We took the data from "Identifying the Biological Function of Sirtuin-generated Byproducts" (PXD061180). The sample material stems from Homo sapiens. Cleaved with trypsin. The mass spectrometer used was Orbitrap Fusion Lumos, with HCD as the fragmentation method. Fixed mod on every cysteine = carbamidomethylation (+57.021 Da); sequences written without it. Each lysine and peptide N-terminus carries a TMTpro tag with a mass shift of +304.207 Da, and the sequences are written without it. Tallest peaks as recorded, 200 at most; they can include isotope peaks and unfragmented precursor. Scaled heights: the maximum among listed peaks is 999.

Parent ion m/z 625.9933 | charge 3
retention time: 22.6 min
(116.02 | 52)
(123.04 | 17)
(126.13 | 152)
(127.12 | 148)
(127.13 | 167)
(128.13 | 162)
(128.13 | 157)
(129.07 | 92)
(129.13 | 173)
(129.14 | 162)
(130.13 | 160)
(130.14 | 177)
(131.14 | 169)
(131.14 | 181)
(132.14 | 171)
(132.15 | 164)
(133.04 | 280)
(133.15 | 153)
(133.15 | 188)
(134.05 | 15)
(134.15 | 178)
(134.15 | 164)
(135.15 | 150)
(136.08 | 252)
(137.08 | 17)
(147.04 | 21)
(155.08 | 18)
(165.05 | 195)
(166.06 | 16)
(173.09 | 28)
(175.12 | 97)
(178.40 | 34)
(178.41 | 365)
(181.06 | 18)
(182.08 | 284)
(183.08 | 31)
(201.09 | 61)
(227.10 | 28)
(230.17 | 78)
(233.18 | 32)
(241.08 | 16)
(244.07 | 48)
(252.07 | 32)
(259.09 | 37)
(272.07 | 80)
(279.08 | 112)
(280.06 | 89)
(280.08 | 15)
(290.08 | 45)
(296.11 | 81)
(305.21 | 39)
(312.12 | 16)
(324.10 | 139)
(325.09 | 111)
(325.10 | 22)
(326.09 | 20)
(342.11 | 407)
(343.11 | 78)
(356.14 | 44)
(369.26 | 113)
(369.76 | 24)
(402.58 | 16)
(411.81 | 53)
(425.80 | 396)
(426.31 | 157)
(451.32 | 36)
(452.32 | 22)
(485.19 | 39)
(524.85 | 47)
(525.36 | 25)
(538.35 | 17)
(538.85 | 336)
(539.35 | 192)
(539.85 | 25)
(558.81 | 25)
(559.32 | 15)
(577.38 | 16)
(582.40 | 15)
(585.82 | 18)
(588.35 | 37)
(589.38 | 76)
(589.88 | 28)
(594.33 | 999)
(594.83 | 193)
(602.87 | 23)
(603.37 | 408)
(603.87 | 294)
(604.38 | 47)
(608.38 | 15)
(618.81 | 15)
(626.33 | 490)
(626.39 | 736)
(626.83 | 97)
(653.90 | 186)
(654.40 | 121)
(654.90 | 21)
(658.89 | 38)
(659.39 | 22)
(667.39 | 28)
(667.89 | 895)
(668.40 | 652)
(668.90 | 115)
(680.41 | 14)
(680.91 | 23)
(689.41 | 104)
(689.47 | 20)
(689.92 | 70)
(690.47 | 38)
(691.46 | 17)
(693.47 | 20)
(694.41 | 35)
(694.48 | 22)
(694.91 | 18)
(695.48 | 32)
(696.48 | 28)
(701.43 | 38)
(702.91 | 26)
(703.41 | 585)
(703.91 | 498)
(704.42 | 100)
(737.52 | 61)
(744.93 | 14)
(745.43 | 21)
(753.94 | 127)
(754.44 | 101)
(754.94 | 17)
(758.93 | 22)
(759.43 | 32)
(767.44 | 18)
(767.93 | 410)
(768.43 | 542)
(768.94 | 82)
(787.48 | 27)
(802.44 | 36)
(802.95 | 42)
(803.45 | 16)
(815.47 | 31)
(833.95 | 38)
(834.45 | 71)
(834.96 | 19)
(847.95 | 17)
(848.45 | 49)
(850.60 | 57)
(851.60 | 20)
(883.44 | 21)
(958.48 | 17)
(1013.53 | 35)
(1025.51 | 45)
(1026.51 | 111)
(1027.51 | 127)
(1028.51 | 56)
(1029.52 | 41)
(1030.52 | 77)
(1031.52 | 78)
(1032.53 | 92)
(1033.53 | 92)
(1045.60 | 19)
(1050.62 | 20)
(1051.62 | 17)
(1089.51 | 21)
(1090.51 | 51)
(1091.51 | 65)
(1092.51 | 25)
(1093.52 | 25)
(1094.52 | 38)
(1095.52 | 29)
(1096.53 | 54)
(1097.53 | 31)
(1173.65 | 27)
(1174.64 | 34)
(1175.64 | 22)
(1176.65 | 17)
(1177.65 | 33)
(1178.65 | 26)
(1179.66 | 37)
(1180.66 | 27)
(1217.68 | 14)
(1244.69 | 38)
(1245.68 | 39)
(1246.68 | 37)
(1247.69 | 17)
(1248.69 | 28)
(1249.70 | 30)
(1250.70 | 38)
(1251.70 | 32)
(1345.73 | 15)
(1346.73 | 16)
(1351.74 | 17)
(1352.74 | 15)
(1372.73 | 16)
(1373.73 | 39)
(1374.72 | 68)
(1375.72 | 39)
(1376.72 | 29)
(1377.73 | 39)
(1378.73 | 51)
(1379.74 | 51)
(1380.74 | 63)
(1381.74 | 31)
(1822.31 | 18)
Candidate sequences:
1. KLPEEEAECY (99%)
Molecular formula: C70[13C]14H132N14[15N]4O27S; Theoretical neutral mass: 1874.9581 Da; Bonds covered: 8 of 9; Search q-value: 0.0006; Protein: Pyridoxine-5'-phosphate oxidase (PNPO, Q9NVS9); Location: 148-157; Organism: Homo sapiens; Neutral mass: 1874.958 Da; Termini: one end was not made by the enzyme
Labelled peaks:
126.13: tag reporter
127.12: tag reporter
127.13: tag reporter
128.13: tag reporter
128.13: tag reporter
129.13: tag reporter
129.14: tag reporter
130.13: tag reporter
130.14: tag reporter
131.14: tag reporter
131.14: tag reporter
132.14: tag reporter
132.15: tag reporter
133.04: immonium C(cam)
133.15: tag reporter
133.15: tag reporter
134.05: immonium C(cam) M+1
134.15: tag reporter
134.15: tag reporter
135.15: tag reporter
136.08: immonium Y
137.08: immonium Y M+1
173.09: int EA-CO
182.08: y1
183.08: y1 M+1
201.09: int EA
227.10: int PE
241.08: int EE-H2O
259.09: int EE
272.07: int EC-H2O
290.08: int EC
305.21: whole tag
324.10: y2-H2O
325.10: y2-H2O M+1
342.11: y2
343.11: y2 M+1
356.14: int PEE
369.26: b1^2
369.76: b1^2 M+1
425.80: b2^2
426.31: b2^2 M+1
485.19: int PEEE
538.85: b4^2
539.35: b4^2 M+1
539.85: b4^2 M+2
603.37: b5^2
603.87: b5^2 M+1
604.38: b5^2 M+2
658.89: b6-H2O^2
659.39: b6-H2O^2 M+1
667.89: b6^2
668.40: b6^2 M+1
668.90: b6^2 M+2
694.41: b7-H2O^2
694.91: b7-H2O^2 M+1
703.41: b7^2
703.91: b7^2 M+1
704.42: b7^2 M+2
737.52: b1
758.93: b8-H2O^2
759.43: b8-H2O^2 M+1
767.93: b8^2
768.43: b8^2 M+1
768.94: b8^2 M+2
847.95: b9^2
850.60: b2
851.60: b2 M+1